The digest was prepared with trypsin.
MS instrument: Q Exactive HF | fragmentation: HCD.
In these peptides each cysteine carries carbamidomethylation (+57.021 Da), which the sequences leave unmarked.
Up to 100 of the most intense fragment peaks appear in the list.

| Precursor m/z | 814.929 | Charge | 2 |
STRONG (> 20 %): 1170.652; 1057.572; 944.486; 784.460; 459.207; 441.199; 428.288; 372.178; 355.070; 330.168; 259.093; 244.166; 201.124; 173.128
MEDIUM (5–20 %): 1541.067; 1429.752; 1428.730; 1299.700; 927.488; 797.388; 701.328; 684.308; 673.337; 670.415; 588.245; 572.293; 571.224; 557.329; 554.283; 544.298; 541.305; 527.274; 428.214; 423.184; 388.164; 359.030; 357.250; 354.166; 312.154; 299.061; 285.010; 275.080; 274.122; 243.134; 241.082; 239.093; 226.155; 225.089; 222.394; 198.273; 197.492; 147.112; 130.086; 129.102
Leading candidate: SLEELLCNLEALPK
Match confidence: 99%
Modifications: only the fixed ones | Theoretical neutral mass: 1627.8491 Da | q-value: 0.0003 | Residues whose order the peaks leave open: S1-L2
Assigned peaks: 147.112 (y1); 244.166 (y2); 357.250 (y3); 428.288 (y4); 557.329 (y5); 670.415 (y6); 784.460 (y7); 944.486 (y8); 1057.572 (y9); 1170.652 (y10); 1299.700 (y11); 1428.730 (y12); 201.124 (b2); 330.168 (b3); 459.207 (b4); 572.293 (b5); 129.102 (y1-H2O); 130.086 (y1-NH3); 226.155 (y2-H2O); 312.154 (b3-H2O); 441.199 (b4-H2O); 554.283 (b5-H2O); 173.128 (a2); 544.298 (a5); 241.082 (internal-EE-H2O); 243.134 (internal-LE); 259.093 (internal-EE); 274.122 (internal-LC); 275.080 (internal-CN); 354.166 (internal-LEE-H2O); 372.178 (internal-LEE); 388.164 (internal-LCN); 428.214 (internal-NLEA)